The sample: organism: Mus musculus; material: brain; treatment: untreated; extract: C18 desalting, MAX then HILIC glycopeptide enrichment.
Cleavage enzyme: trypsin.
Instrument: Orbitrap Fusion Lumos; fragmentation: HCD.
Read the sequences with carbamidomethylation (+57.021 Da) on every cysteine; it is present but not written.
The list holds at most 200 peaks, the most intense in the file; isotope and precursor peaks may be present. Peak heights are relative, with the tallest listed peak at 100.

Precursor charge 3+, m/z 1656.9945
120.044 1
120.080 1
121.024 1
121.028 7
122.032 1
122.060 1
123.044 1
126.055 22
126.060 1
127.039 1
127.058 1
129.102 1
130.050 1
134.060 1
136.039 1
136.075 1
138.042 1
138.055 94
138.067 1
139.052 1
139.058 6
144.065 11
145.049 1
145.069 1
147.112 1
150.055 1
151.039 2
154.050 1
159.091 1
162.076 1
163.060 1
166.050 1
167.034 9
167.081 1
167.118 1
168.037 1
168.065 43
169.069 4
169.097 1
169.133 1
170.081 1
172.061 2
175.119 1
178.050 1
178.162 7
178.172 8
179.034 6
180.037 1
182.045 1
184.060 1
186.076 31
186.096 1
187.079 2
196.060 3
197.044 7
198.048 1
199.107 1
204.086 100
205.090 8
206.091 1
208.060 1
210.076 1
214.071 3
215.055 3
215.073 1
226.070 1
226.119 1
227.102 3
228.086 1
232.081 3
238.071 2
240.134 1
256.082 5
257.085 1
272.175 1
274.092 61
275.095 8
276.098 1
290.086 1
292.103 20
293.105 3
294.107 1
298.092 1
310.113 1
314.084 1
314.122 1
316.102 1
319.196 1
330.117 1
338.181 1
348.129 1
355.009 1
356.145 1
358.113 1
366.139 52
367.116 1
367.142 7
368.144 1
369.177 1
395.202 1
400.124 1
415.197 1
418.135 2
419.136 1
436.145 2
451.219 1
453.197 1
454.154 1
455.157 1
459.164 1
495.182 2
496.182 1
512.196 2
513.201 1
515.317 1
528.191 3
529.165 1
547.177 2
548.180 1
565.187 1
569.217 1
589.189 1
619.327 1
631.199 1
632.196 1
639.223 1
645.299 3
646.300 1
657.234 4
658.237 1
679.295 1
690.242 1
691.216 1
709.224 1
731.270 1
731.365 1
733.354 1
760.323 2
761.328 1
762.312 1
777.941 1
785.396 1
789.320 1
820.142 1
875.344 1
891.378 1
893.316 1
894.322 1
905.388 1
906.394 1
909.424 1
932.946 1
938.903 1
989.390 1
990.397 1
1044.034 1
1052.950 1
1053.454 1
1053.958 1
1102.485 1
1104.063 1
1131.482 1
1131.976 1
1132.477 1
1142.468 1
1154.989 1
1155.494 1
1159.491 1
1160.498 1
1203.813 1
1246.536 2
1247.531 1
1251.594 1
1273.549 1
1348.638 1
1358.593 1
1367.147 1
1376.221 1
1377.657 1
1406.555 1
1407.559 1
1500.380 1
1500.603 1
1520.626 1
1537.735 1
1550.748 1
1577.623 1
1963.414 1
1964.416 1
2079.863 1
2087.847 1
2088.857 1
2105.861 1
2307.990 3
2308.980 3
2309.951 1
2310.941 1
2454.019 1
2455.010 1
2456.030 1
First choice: no reliable match
Observed mass: 4967.962 Da